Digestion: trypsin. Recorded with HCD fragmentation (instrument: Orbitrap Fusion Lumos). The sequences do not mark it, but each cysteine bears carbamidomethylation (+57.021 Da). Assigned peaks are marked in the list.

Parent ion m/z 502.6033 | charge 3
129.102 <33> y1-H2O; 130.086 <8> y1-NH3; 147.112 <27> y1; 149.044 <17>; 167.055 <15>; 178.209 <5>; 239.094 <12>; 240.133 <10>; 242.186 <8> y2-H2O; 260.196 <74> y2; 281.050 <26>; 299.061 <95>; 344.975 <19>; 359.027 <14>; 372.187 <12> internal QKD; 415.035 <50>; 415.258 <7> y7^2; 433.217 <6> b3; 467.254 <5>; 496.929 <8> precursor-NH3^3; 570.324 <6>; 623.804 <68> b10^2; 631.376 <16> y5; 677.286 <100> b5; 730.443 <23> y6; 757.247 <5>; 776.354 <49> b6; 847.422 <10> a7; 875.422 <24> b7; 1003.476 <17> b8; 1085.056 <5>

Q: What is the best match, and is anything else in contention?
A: RFEEDVVQKDIK
Confidence: confident, 99%

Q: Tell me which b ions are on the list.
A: b3, b5, b6, b7, b8 and b10.

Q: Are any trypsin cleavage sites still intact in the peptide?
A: 2 in total, after R1 and K9.

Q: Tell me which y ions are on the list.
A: y1, y2, y5, y6 and y7.